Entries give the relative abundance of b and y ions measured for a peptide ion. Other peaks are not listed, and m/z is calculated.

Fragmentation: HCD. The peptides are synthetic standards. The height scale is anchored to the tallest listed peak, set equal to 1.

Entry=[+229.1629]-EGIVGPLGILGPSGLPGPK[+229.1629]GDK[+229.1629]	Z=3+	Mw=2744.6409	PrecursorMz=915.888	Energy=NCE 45
#m/z	height	ion
359.213	0.23	b1
376.276	0.41	y1
416.234	0.66	b2
491.303	0.04	y2
501.821	0.10	y5(2+)
529.318	0.98	b3
530.332	0.20	y6(2+)
548.324	0.15	y3
578.858	0.28	y7(2+)
628.387	0.58	b4
635.400	0.01	y8(2+)
685.408	1.00	b5
707.427	0.01	y10(2+)
755.953	0.01	y11(2+)
782.461	0.09	b6
784.464	0.01	y12(2+)
895.545	0.23	b7
952.567	0.73	b8
1002.635	0.21	y5
1059.656	0.13	y6
1065.651	0.19	b9
1156.709	0.40	y7
1178.735	0.08	b10
1235.756	0.04	b11
1326.815	0.01	y9
1413.847	0.01	y10
1510.899	0.01	y11

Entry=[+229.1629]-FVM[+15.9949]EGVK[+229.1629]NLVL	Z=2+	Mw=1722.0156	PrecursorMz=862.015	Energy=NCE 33
#m/z	height	ion
377.239	0.45	b1
476.307	0.30	b2
623.342	0.05	b3
633.370	0.15	b7(2+)
690.391	0.30	b8(2+)
746.934	0.75	b9(2+)
752.385	0.10	b4
796.468	1.00	b10(2+)
815.555	0.15	y5
971.645	0.15	y7
1100.688	0.05	y8

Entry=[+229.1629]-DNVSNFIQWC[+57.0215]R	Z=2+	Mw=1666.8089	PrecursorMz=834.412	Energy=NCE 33
#m/z	height	ion
175.119	0.63	y1
335.150	0.25	y2
345.197	1.00	b1
459.240	0.70	b2
521.229	0.31	y3
558.308	0.54	b3
645.341	0.29	b4
649.287	0.27	y4
759.383	0.71	b5
762.372	0.20	y5
906.452	0.94	b6
909.440	0.20	y6
1019.536	0.56	b7
1023.483	0.16	y7
1110.515	0.55	y8
1147.594	0.52	b8
1209.583	0.21	y9
1323.626	0.51	y10
1333.674	0.08	b9

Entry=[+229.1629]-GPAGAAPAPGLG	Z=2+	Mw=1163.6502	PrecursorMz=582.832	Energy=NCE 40
#m/z	height	ion
189.123	0.14	y2
246.145	0.08	y3
287.192	0.10	b1
343.198	0.59	y4
384.244	0.01	b2
414.235	0.02	y5
455.282	0.09	b3
511.287	0.02	y6
512.303	0.32	b4
583.340	0.76	b5
653.362	0.04	y8
654.377	1.00	b6
751.430	0.13	b7
822.467	0.29	b8
976.541	0.05	b10

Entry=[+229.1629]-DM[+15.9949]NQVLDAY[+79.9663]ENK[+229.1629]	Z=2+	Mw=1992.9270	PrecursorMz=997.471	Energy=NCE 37
#m/z	height	ion
345.197	1.00	b1
376.276	0.77	y1
490.319	0.72	y2
492.233	0.11	b2
606.275	0.13	b3
619.361	0.38	y3
734.334	0.31	b4
833.402	0.21	b5
862.391	0.23	y4
933.428	0.91	y5
946.487	0.13	b6
1048.455	0.41	y6
1061.513	0.21	b7
1132.551	0.07	b8
1161.539	0.37	y7
1260.607	0.17	y8
1502.709	0.04	y10

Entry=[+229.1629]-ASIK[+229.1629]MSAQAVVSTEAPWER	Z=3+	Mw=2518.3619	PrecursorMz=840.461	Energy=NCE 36
#m/z	height	ion
175.119	0.22	y1
301.207	0.07	b1
388.239	0.08	b2
429.794	0.08	b4(2+)
495.315	0.08	b5(2+)
501.323	0.05	b3
538.831	0.22	b6(2+)
574.349	0.25	b7(2+)
587.294	0.21	y4
638.378	0.88	b8(2+)
658.331	0.40	y5
673.897	1.00	b9(2+)
723.431	0.65	b10(2+)
772.965	0.33	b11(2+)
787.373	0.09	y6
816.481	0.14	b12(2+)
888.421	0.14	y7
931.526	0.12	b14(2+)
967.045	0.10	b15(2+)
975.453	0.59	y8
989.622	0.03	b5
1010.030	0.08	y16(2+)
1066.572	0.04	y17(2+)
1074.521	0.52	y9
1076.654	0.03	b6
1110.088	0.08	y18(2+)
1147.691	0.05	b7
1173.132	0.13	b18(2+)
1173.590	0.33	y10
1244.627	0.32	y11
1275.750	0.03	b8
1346.787	0.04	b9
1372.686	0.13	y12
1443.723	0.08	y13
1530.755	0.13	y14
1661.795	0.08	y15

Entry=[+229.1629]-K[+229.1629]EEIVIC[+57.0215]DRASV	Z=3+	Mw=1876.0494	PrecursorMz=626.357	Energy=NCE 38
#m/z	height	ion
118.086	0.08	y1
205.118	0.16	y2
276.155	0.02	y3
294.218	0.17	b1(2+)
354.161	0.02	y6(2+)
358.739	0.34	b2(2+)
423.260	1.00	b3(2+)
432.257	0.38	y4
479.802	0.62	b4(2+)
529.337	0.84	b5(2+)
547.283	0.07	y5
585.879	0.36	b6(2+)
587.428	0.05	b1
665.894	0.10	b7(2+)
707.314	0.17	y6
723.407	0.29	b8(2+)
801.458	0.04	b9(2+)
820.398	0.26	y7
845.513	0.09	b3
919.467	0.18	y8
958.597	0.05	b4
1032.551	0.10	y9
1057.666	0.06	b5
1161.593	0.06	y10
1290.636	0.07	y11

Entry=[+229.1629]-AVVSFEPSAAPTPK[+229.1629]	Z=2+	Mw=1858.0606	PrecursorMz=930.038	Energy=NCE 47
#m/z	height	ion
301.207	1.00	b1
376.276	0.19	y1
400.276	0.60	b2
473.328	0.46	y2
499.344	0.24	b3
574.376	0.02	y3
586.376	0.18	b4
671.429	0.04	y4
733.445	0.04	b5
862.487	0.06	b6

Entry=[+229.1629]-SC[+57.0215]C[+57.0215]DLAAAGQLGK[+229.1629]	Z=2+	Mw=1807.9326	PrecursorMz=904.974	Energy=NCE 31
#m/z	height	ion
317.202	0.16	b1
376.276	0.38	y1
433.297	0.63	y2
477.233	0.08	b2
546.381	0.37	y3
674.440	0.07	y4
731.461	0.44	y5
752.290	1.00	b4
802.498	0.55	y6
865.375	0.29	b5
873.536	0.51	y7
936.412	0.51	b6
944.573	0.27	y8
1007.449	0.45	b7
1057.657	0.86	y9
1078.486	0.39	b8
1135.507	0.19	b9
1172.684	0.07	y10
1263.566	0.27	b10
1376.650	0.25	b11
1433.672	0.08	b12
1492.745	0.18	y12

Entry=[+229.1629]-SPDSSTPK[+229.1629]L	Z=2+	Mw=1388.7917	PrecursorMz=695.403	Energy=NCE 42
#m/z	height	ion
317.202	0.92	b1
489.360	0.08	y2
529.282	0.50	b3
586.413	1.00	y3
616.314	0.10	b4
629.856	0.04	b8(2+)
687.460	0.11	y4
703.346	0.15	b5
774.492	0.05	y5
804.394	0.15	b6
861.524	0.15	y6
976.551	0.03	y7
1073.604	0.14	y8

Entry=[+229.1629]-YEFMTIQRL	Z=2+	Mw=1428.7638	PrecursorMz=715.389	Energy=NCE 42
#m/z	height	ion
132.102	0.07	y1
288.203	0.22	y2
381.221	0.30	y6(2+)
393.234	0.57	b1
416.262	0.22	y3
522.276	0.98	b2
529.346	0.10	y4
630.393	0.09	y5
649.842	0.07	b8(2+)
669.345	1.00	b3
761.434	0.09	y6
800.385	0.73	b4
901.433	0.64	b5
908.502	0.23	y7
1014.517	0.09	b6
1037.545	0.15	y8
1142.575	0.12	b7

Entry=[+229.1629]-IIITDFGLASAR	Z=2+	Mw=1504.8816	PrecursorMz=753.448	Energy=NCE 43
#m/z	height	ion
175.119	0.52	y1
246.156	0.09	y2
333.188	0.08	y3
343.254	1.00	b1
404.225	0.09	y4
456.338	0.60	b2
517.309	0.04	y5
569.422	0.22	b3
574.331	0.10	y6
670.470	0.08	b4
721.399	0.99	y7
785.497	0.41	b5
836.426	0.08	y8
932.565	0.06	b6
937.474	0.14	y9
989.587	0.28	b7
1050.558	0.15	y10
1102.671	0.03	b8
1163.642	0.21	y11
1173.708	0.01	b9